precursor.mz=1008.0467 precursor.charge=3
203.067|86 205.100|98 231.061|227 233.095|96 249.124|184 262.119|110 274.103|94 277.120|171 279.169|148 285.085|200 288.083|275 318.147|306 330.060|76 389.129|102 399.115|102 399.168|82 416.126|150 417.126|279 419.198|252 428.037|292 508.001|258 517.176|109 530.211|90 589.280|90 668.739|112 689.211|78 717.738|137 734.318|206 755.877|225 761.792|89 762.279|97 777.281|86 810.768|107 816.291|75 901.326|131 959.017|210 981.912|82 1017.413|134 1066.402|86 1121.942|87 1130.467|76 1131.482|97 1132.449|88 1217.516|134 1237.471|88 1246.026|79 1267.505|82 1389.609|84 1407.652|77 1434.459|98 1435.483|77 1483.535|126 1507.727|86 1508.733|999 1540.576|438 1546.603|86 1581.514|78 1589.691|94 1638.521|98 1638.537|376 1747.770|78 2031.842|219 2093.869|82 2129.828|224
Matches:
  DDGELGGNFLHSFQNDNYS(ph)PSMTMS(ph)V (prob. 80%)
  DDGELGGNFLHSFQNDNY(ph)SPSMTMS(ph)V (prob. 5%)
From protein: Single-stranded DNA-binding protein 3 (SSBP3, Q9BWW4)
Species: Homo sapiens
Precursor neutral mass: 3021.118 Da
Fragment annotation under the best match:
* 203.067 = a2
* 231.061 = b2
* 285.085 = y2
* 288.083 = b3
* 318.147 = y3-98
* 389.129 = a4
* 399.115 = b4-18
* 416.126 = y3
* 417.126 = b4
* 419.198 = y4-98
* 517.176 = y4
* 530.211 = b5
* 734.318 = y7-98
* 901.326 = y8-98
* 1389.609 = b13

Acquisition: The material is from Homo sapiens. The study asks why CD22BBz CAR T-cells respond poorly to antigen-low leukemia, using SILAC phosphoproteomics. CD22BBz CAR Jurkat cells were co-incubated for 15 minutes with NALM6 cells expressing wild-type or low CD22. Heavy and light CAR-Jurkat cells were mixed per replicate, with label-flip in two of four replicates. Proteolysis: trypsin. Instrument | Q Exactive HF-X. The peak lists were processed by MaxQuant, which moves fragments of known charge to their 1+ m/z.